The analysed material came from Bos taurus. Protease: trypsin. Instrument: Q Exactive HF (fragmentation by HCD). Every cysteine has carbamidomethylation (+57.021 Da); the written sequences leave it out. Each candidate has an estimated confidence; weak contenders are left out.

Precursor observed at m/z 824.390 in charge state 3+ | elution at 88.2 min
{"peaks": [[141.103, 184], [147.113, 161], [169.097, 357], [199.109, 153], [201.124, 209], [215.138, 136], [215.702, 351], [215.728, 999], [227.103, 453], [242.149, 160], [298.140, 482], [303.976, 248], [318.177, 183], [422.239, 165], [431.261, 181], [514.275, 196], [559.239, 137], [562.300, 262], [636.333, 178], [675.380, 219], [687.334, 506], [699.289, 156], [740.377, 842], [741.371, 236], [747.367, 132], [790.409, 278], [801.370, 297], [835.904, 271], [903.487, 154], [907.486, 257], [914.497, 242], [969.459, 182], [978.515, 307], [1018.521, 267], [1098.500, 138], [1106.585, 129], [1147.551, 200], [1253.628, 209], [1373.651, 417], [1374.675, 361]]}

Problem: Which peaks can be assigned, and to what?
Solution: 147.113: y1, 318.177: y3, 431.261: y4, 562.300: y5, 675.380: y6, 790.409: y7, 903.487: y8, 1018.521: y9, 1147.551: y10, 1373.651: y12, 687.334: y12++, 835.904: y15++, 801.370: b7, 969.459: b9, 1098.500: b10, 215.138: a2, 298.140: internal-EPA

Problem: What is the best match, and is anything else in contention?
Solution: IESDVQEPAEPEEDLDIMLGNK, 99%